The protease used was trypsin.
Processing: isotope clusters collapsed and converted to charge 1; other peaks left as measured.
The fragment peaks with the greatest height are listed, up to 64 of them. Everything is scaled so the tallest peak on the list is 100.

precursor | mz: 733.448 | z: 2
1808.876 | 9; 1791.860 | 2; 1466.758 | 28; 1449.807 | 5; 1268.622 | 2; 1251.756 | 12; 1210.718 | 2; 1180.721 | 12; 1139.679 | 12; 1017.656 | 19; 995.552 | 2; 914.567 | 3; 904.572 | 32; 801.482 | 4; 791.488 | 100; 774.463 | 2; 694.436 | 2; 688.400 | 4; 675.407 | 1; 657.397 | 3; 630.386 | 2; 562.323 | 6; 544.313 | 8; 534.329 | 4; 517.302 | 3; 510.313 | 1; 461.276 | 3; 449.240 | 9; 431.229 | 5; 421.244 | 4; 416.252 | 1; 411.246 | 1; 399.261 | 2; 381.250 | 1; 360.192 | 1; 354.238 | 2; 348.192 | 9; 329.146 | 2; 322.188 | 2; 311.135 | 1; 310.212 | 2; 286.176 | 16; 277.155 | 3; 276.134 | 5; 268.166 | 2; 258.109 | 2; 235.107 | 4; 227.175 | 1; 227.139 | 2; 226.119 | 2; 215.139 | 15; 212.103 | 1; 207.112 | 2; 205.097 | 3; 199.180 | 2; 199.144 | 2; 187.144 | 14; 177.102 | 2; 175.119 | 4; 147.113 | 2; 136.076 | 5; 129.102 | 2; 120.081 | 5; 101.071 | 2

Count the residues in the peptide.
Peptide length = 13 residues.

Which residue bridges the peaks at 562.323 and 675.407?
Subtraction gives 113.084, which matches the residue mass of leucine or isoleucine (L/I) (113.084).

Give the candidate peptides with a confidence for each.
  TLAYLLPALVHVR [99%]

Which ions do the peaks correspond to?
175.119 (y(1)), 411.246 (y(3)), 510.313 (y(4)), 694.436 (y(6)), 791.488 (y(7)), 904.572 (y(8)), 1017.656 (y(9)), 1180.721 (y(10)), 1251.756 (y(11)), 215.139 (b(2)), 286.176 (b(3)), 449.240 (b(4)), 562.323 (b(5)), 675.407 (b(6)), 774.463 (y(7)-NH3), 268.166 (b(3)-H2O), 431.229 (b(4)-H2O), 544.313 (b(5)-H2O), 657.397 (b(6)-H2O), 187.144 (a(2)), 421.244 (a(4)), 534.329 (a(5)), 199.180 (internal-LL-CO), 207.112 (internal-AY-CO), 227.175 (internal-LL), 235.107 (internal-AY), 277.155 (internal-YL), 348.192 (internal-LAY), 381.250 (internal-PALV), 461.276 (internal-LAYL), 136.076 (immonium Y)